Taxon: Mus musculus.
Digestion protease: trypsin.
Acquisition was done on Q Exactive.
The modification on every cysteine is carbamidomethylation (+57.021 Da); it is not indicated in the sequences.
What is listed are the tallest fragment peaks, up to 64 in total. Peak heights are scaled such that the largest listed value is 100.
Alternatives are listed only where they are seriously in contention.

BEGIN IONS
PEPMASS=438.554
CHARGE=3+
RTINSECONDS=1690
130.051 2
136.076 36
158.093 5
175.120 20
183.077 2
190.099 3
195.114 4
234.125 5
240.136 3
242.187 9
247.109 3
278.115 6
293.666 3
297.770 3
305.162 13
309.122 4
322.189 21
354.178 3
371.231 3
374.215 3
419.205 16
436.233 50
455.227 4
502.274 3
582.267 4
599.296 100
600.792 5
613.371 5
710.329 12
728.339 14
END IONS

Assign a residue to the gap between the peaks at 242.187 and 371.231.
Spacing 129.044 -> glutamate (E), residue mass 129.043.

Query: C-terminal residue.
It is arginine (R).

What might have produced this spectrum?
#1 LKENTEYNFR: 0.99

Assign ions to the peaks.
175.120	y1+
322.189	y2+
436.233	y3+
599.296	y4+
728.339	y5+
600.792	y9++
242.187	b2+
371.231	b3+
293.666	b5++
158.093	y1-NH3+
305.162	y2-NH3+
419.205	y3-NH3+
582.267	y4-NH3+
710.329	y5-H2O+
278.115	internal-YN
136.076	immonium Y

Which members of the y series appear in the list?
y1, y2, y3, y4, y5 and y9.

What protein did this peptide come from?
Titin (Ttn, A2ASS6), residues 26857 to 26866.

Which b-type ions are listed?
b2, b3 and b5.

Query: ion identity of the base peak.
Peak at m/z 599.296, assigned y4+: the last 4 residues (YNFR), charge 1+.